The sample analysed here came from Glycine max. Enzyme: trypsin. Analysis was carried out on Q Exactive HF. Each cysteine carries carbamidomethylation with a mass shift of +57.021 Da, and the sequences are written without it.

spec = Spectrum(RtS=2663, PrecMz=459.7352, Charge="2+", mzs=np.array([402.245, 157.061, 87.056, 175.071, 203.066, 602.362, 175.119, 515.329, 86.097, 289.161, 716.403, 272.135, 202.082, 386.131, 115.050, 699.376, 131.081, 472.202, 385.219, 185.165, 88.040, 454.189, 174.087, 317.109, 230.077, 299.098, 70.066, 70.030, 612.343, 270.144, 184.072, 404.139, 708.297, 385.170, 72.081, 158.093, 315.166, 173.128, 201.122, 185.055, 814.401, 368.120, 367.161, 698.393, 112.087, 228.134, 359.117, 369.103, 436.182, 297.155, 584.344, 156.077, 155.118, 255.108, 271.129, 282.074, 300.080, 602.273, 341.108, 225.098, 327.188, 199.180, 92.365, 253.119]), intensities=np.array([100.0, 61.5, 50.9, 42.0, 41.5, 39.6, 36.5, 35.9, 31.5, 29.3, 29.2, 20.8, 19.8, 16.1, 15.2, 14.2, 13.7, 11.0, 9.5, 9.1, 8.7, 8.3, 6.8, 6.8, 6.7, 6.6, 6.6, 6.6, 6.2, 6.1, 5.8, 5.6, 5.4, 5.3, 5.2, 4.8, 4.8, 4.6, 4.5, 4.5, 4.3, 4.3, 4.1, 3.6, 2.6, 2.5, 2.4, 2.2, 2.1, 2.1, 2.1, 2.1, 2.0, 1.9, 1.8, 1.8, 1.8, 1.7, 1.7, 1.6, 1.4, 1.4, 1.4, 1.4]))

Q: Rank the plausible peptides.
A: SDNSIINR (prob. 0.99)

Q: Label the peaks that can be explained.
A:
402.25  y3
87.06  imm N
175.07  a2
203.07  b2
602.36  y5
175.12  y1
515.33  y4
86.10  imm L/I
289.16  y2
716.40  y6
272.14  y2-NH3
202.08  internal NS
386.13  b4-H2O
699.38  y6-NH3
385.22  y3-NH3
88.04  imm D
174.09  internal NS-CO
317.11  b3
230.08  internal DN
299.10  b3-H2O
184.07  internal NS-H2O
404.14  b4
158.09  y1-NH3
315.17  internal NSI
173.13  internal SI-CO
201.12  internal SI
185.06  b2-H2O
814.40  y7-NH3
698.39  y6-H2O
112.09  imm R-NH3
228.13  internal IN
297.16  internal NSI-H2O
300.08  b3-NH3

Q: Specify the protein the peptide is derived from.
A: Glutamine synthetase (LOC100780873, I1MFC4), residues 56 to 63 (not unique: other genes encoding it, 2).

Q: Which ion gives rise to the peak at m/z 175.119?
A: m/z 175.119 is labelled y1, which refers to the last residue (R), charge 1+.

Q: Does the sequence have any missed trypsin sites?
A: No missed cleavages.

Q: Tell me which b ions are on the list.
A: b2, b3 and b4.